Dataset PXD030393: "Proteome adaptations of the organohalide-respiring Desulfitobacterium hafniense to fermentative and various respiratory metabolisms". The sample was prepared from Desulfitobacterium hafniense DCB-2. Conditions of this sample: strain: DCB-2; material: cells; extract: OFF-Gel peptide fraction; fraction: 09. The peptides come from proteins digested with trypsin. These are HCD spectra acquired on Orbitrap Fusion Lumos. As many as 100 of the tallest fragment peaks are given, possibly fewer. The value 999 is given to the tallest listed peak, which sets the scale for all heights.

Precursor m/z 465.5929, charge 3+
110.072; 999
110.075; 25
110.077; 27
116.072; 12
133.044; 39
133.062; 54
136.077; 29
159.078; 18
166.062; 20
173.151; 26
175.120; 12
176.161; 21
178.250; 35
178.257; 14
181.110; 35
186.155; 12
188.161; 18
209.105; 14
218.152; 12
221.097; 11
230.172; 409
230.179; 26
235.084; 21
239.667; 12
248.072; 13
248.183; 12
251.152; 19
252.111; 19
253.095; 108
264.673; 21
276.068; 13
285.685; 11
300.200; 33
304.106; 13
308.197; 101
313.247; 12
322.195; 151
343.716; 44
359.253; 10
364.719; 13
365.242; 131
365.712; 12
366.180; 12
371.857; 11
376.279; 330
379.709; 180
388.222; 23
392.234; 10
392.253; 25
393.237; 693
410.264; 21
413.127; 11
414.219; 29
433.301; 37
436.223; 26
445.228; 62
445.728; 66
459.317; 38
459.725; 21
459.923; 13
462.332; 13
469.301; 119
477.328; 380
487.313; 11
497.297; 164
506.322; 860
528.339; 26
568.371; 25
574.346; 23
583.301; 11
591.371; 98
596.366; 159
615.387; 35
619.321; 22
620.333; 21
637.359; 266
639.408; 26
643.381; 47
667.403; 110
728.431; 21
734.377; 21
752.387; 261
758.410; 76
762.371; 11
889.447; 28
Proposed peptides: {"[TMT6plex]-YIHDC[Carbamidomethyl]TK[TMT6plex]": 0.99}
Mods: a TMT 6/10/11-plex tag on the N-terminus, carbamidomethylation on C5 and a TMT 6/10/11-plex tag on K7; Chemical formula: C56[13C]8H101N13[15N]2O17S; Share of listed intensity explained: 76%; Backbone bonds with an ion: 6 of 6; Protein: AAA ATPase (Dhaf_2031, B8FRF3); Location: 437-443; Species: Desulfitobacterium hafniense; Observed mass: 1393.757 Da
Ion assignments: 376.279 y1, 477.328 y2, 637.359 y3, 752.387 y4, 889.447 y5, 445.228 y5^2, 393.237 b1, 506.322 b2, 643.381 b3, 322.195 b3^2, 758.410 b4, 379.709 b4^2, 459.725 b5^2, 359.253 y1-17, 459.317 y2-18, 620.333 y3-17, 734.377 y4-18, 436.223 y5-18^2, 365.242 a1, 615.387 a3, 248.072 DC[Carbamidomethyl]-28 internal, 251.152 IH internal, 253.095 HD internal, 276.068 DC[Carbamidomethyl] internal, 366.180 IHD internal, 413.127 HDC[Carbamidomethyl] internal, 110.072 imm H, 133.044 imm C(cam), 136.077 imm Y, 230.172 cleaved tag, 445.728 y5^2 M+1